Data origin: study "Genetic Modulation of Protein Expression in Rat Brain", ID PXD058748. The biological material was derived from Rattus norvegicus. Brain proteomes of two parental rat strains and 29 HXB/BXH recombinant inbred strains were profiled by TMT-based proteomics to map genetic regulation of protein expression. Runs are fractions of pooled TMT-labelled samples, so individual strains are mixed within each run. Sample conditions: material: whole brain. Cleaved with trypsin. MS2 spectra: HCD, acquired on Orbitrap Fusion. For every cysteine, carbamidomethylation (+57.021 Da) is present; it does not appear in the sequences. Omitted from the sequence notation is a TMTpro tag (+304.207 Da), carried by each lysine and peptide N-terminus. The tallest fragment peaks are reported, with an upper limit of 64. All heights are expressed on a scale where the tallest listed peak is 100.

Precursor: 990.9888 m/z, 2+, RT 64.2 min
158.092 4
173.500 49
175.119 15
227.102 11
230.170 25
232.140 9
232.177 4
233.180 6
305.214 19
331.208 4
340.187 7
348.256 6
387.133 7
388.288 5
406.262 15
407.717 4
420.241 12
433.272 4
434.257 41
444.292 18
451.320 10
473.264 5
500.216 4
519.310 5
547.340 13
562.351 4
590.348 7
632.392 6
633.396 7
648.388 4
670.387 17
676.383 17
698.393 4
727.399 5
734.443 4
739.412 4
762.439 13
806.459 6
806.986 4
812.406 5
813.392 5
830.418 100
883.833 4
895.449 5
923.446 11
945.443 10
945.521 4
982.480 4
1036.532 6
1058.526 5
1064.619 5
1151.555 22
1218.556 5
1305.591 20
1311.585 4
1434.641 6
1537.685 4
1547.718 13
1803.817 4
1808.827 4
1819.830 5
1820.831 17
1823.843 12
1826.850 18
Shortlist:
- ELESCIDCPELVGR | 0.99
Modified residues: only the fixed ones
Formula: C76[13C]7H138N20[15N]2O29S2
Monoisotopic mass: 1979.9617 Da
Error: +0.7 ppm
Matched intensity: 61%
Bonds covered: 12 of 13
Organism: Rattus norvegicus
Precursor neutral mass: 1979.963 Da
Residues the ladder does not order: P9-E10
Fragment ions: y1 +R at 175.119, y2 +G at 232.140, y3 +V at 331.208, y4 +L at 444.292, y6 +PE at 670.387, y7 +C at 830.418, y8 +D at 945.443, y9 +I at 1058.526, y10 +C at 1218.556, y11 +S at 1305.591, y12 +E at 1434.641, y13 +L at 1547.718, b1 +E at 434.257, b2 +L at 547.340, b3 +E at 676.383, b5 +SC at 923.446, b6 +I at 1036.532, b7 +D at 1151.555, b8 +C at 1311.585, b10 +PE at 1537.685, y1-NH3 at 158.092, y7-H2O at 812.406, y7-NH3 at 813.392, a1 at 406.262, a3 at 648.388, a5 at 895.449, precursor-NH3++ at 982.480, int. PE at 227.102, int. PEL at 340.187, int. CPE at 387.133, int. CPEL at 500.216, cleaved tag at 305.214